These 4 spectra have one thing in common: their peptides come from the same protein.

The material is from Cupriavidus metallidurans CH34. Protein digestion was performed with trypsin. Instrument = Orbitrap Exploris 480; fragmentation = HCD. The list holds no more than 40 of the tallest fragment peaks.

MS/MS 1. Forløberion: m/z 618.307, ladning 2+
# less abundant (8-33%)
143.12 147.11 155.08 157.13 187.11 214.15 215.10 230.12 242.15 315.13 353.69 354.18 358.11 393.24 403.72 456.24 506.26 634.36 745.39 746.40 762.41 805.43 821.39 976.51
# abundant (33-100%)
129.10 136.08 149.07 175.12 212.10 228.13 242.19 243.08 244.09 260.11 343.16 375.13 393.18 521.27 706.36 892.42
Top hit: MQDVQLKPGGY, confident
Labelled peaks: 136.08 imm(Y), 212.10 internal PGG, 243.08 b2-NH3, 260.11 b2, 343.16 internal QDV, 358.11 b3-NH3, 375.13 b3, 393.18 y4, 456.24 internal DVQL, 521.27 y5, 634.36 y6, 745.39 y7-NH3, 762.41 y7, 976.51 y9

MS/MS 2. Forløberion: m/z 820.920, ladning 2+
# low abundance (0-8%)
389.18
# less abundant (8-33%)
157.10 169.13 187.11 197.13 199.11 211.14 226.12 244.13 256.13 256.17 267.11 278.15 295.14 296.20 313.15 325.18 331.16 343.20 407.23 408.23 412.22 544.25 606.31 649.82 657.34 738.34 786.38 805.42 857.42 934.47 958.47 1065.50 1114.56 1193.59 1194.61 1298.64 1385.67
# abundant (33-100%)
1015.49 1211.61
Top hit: VGVSSPVGTAELHEMK, confident
Labelled peaks: 157.10 b2, 169.13 internal PV-CO, 187.11 internal VS, 197.13 internal PV, 226.12 internal GVS-H2O, 244.13 internal GVS, 256.17 b3, 267.11 internal HE, 278.15 y2, 325.18 b4-H2O, 331.16 internal GVSS, 343.20 b4, 389.18 y3-H2O, 412.22 b5-H2O, 544.25 y4, 606.31 y11^2, 649.82 y12^2, 657.34 y5, 786.38 y6, 857.42 y7, 958.47 y8, 1015.49 y9, 1114.56 y10, 1193.59 y11-H2O, 1211.61 y11, 1298.64 y12, 1385.67 y13

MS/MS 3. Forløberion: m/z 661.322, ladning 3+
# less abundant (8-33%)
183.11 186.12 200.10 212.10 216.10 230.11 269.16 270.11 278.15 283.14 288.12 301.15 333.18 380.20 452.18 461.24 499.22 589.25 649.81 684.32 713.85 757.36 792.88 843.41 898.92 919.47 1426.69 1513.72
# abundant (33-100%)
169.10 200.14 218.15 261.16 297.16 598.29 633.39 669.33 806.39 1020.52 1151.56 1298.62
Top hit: PAQTASGAFMTLHAHQDAK, confident
Labelled peaks: 169.10 b2, 200.10 internal AQ, 200.14 y2-H2O, 212.10 internal QT-H2O, 216.10 internal ASG, 218.15 y2, 230.11 internal QT, 269.16 a3, 283.14 internal AQT-H2O, 297.16 b3, 301.15 internal AQT, 333.18 y3, 380.20 b4-H2O, 461.24 y4, 598.29 y5, 649.81 y11^2, 669.33 y6, 713.85 y13^2, 757.36 y14^2, 792.88 y15^2, 806.39 y7, 843.41 y16^2, 898.92 y17-NH3^2, 919.47 y8, 1020.52 y9, 1151.56 y10, 1298.62 y11, 1426.69 y13, 1513.72 y14

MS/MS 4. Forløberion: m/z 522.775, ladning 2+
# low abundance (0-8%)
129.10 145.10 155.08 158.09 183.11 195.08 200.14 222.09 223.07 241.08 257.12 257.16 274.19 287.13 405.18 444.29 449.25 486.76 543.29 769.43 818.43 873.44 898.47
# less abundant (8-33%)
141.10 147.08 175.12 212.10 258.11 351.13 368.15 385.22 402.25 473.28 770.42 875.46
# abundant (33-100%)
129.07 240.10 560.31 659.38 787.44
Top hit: EQQVSAQVR, confident
Labelled peaks: 158.09 y1-NH3, 175.12 y1, 240.10 b2-H2O, 257.12 internal QQ, 257.16 y2-NH3, 258.11 b2, 274.19 y2, 287.13 internal SAQ, 368.15 b3-H2O, 385.22 y3-NH3, 402.25 y3, 449.25 y8-H2O^2, 473.28 y4, 543.29 y5-NH3, 560.31 y5, 659.38 y6, 769.43 y7-H2O, 770.42 y7-NH3, 787.44 y7, 898.47 y8-NH3

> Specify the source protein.
Copper chaperone PCu(A)C (Rmet_0137, Q1LS53).

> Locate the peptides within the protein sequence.
PAQTASGAFMTLHAHQDAK (43-61), VGVSSPVGTAELHEMK (63-78), MQDVQLKPGGY (97-107), EQQVSAQVR (138-146).

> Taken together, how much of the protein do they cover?
Residues covered: 55; residues in the protein: 162; coverage: 34%.